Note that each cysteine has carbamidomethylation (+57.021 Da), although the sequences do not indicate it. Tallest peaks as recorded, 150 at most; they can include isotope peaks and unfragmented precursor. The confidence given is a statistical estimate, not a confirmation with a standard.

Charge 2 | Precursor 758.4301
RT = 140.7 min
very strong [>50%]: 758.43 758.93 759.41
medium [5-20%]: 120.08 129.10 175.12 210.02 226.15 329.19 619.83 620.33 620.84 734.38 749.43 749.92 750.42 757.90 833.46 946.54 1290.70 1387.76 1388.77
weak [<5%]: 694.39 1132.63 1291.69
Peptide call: KPSASVLVELYPGR
Match probability: 0.99
Alternatives: none close
Molecular formula: C69H114N18O20
Error: -0.0 ppm
Cleavages seen: 8 of 13
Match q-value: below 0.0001
Precursor neutral mass: 1514.846 Da
Order not shown by the fragments: S3-A4, S5-V6, E9-Y11, P12-G13
Peaks accounted for: 175.12 y(1); 329.19 y(3); 734.38 y(6); 833.46 y(7); 946.54 y(8); 1132.63 y(10); 1290.70 y(12); 1387.76 y(13); 694.39 y(13)(2+); 226.15 b(2); 749.43 precursor-H2O(2+); 758.43 precursor(2+); 758.93 precursor(2+) isotope; 1388.77 y(13) isotope

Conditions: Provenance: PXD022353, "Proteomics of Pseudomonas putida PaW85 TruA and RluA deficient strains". Organism of origin: Pseudomonas putida KT2440. The proteins were cleaved with trypsin. Instrument used: LTQ Orbitrap XL.